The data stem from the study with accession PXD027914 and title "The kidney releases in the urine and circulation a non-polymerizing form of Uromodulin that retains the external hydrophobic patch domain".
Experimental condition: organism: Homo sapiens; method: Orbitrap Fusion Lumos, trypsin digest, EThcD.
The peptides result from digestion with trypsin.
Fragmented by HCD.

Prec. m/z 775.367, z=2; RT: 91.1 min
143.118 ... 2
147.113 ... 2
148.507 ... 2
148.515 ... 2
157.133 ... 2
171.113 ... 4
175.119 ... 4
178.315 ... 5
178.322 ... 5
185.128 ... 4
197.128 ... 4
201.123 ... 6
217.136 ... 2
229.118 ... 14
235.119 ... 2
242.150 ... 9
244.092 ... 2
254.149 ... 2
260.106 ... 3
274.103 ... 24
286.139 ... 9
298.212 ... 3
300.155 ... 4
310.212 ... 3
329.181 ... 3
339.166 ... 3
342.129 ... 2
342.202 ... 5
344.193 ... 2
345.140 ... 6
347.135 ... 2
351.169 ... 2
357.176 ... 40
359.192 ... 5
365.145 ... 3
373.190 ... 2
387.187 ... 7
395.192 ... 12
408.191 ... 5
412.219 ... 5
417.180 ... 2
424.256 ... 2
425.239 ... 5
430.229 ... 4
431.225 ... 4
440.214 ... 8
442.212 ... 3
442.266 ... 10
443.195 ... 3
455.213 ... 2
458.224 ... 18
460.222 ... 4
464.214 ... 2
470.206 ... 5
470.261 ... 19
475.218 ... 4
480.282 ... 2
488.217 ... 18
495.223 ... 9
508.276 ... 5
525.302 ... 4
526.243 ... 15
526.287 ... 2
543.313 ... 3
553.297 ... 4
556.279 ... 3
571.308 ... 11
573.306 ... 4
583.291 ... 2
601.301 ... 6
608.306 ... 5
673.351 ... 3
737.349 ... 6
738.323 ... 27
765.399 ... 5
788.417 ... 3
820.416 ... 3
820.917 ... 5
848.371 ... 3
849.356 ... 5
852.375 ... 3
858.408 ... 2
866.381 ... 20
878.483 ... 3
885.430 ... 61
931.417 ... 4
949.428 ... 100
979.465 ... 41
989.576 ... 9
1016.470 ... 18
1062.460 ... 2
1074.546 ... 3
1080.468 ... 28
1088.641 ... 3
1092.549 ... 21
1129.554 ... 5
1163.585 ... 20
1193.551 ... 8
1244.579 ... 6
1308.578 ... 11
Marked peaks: 949.428 [y9] | 885.430 [y9-CH4SO] | 357.176 [b4] | 1080.468 [y10] | 470.261 [b5] | 1016.470 [y10-CH4SO] | 1308.578 [y12] | 442.266 [a5] | 495.223 [y5] | 242.150 [b3] | 1193.551 [y11] | 387.187 [ELSG internal] | 1244.579 [y12-CH4SO] | 601.301 [b6] | 737.349 [y7] | 342.202 [IDL internal] | 408.191 [y4] | 1129.554 [y11-CH4SO] | 608.306 [y6] | 931.417 [y9-H2O] | 475.218 [y9^2] | 431.225 [y5-CH4SO] | 573.306 [a6] | 300.155 [AID internal] | 329.181 [a4] | 673.351 [y7-CH4SO] | 852.375 [y8] | 339.166 [b4-H2O] | 344.193 [y4-CH4SO] | 147.113 [y1] | 455.213 [PDEL internal] | 342.129 [PDE internal] | 351.169 [y3] | 1062.460 [y10-H2O] | 583.291 [b6-H2O]
Top candidate: GAIDLMPDELSGGM(+15.99)K [high]; alternatively GALDLMPDELSGGM(+15.99)K [very low]
Chemical formula: C64H108N16O24S2; Matched intensity: 48%; Residues the ladder does not order: G1-I3, G13-M14